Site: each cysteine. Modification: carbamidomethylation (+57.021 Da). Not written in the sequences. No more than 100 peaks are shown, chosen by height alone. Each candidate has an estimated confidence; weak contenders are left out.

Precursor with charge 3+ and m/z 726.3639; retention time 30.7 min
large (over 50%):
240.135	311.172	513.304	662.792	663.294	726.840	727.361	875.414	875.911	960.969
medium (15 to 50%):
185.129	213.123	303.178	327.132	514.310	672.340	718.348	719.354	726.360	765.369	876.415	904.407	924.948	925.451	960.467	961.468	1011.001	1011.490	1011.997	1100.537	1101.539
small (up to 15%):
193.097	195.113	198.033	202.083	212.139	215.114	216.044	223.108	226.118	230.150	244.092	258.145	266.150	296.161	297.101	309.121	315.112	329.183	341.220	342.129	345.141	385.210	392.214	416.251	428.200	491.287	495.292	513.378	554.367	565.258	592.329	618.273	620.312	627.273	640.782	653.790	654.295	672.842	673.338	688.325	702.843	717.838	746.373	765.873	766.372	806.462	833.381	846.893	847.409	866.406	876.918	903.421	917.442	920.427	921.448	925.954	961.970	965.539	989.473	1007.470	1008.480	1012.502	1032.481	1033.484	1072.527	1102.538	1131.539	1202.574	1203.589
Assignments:
| m/z | ion |
|---|---|
| 303.178 | y3 +AGR |
| 718.348 | y7 |
| 833.381 | y8 +D |
| 904.407 | y9 +A |
| 1100.537 | y11 +PV |
| 672.340 | y13^2 +SR |
| 765.369 | y15^2 +GE |
| 846.893 | y16^2 +Y |
| 875.414 | y17^2 +G |
| 924.948 | y18^2 +V |
| 960.467 | y19^2 +A |
| 1011.001 | y20^2 +T |
| 258.145 | b2 +[Carbamyl]-IT |
| 329.183 | b3 +A |
| 921.448 | b9 |
| 215.114 | y2-NH3 |
| 620.312 | y12-NH3^2 |
| 866.406 | y17-H2O^2 |
| 240.135 | b2-H2O |
| 311.172 | b3-H2O |
| 903.421 | b9-H2O |
| 230.150 | a2 |
| 726.360 | p^3 |
| 672.842 | y13^2 iso1 |
| 673.338 | y13^2 iso2 |
| 719.354 | y7 iso1 |
| 765.873 | y15^2 iso1 |
| 766.372 | y15^2 iso2 |
| 875.911 | y17^2 iso1 |
| 876.415 | y17^2 iso2 |
| 876.918 | y17^2 iso3 |
| 925.451 | y18^2 iso1 |
| 925.954 | y18^2 iso2 |
| 960.969 | y19^2 iso1 |
| 961.468 | y19^2 iso2 |
| 961.970 | y19^2 iso3 |
| 1101.539 | y11 iso1 |
| 1102.538 | y11 iso2 |
Sequences that fit:
1. [Carbamyl]-ITAVGYGESRPVADNATEAGR [85%]
2. something else [15%]
Modified residues: carbamylation on the N-terminus | Elemental formula: C90H145N29O34 | Calculated monoisotopic mass: 2176.0509 Da | Cleavages seen: 13 of 20 | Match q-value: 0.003 | Order not fixed by the main ion series: G7-E8, P11-V12, N15-E18, A19-R21

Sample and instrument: Peptides were generated by digestion with trypsin. Fragmentation: HCD; instrument: Q Exactive.